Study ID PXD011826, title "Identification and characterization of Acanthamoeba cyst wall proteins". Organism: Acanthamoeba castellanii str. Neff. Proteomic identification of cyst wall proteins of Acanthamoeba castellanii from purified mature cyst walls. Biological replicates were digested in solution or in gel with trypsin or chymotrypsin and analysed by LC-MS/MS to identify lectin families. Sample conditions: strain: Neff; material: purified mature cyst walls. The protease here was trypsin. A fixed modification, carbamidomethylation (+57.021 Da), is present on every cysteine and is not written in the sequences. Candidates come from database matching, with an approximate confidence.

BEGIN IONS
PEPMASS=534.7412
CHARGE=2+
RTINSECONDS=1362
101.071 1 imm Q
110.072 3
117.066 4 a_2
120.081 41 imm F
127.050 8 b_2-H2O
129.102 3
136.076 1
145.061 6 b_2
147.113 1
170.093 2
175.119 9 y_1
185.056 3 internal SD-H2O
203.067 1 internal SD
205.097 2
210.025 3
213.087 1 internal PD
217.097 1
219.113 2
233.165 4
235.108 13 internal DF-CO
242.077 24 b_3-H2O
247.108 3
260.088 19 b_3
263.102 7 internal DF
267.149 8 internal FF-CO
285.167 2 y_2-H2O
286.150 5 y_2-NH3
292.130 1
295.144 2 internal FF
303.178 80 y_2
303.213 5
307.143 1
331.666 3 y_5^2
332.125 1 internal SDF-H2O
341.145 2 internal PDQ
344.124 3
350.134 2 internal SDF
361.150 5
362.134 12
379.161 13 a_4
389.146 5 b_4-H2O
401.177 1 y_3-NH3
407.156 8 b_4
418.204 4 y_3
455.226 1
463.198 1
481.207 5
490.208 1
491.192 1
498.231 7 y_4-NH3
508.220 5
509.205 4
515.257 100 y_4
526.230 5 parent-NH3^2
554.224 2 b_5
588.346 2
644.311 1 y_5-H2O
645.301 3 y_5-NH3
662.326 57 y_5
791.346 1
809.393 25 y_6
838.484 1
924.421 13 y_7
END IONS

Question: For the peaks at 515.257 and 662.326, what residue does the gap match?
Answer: The gap comes to 147.069. The residue that fits is phenylalanine (F), residue mass 147.068.

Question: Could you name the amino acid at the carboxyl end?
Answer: Arginine (R)

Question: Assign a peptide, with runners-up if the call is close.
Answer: GSDFFPDQR
Certainty: secure, 99%
Competing matches: nothing close

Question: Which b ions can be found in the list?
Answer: b2, b3, b4 and b5.

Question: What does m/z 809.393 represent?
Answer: At m/z 809.393: y_6, corresponding to the last 6 residues (FFPDQR), charge 1+.

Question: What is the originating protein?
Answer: Uncharacterized protein (ACA1_074730, L8HHH3), residues 25 to 33 (not unique: other genes encoding it, 1).

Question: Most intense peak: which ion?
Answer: At m/z 515.257: y_4, corresponding to the last 4 residues (PDQR), charge 1+.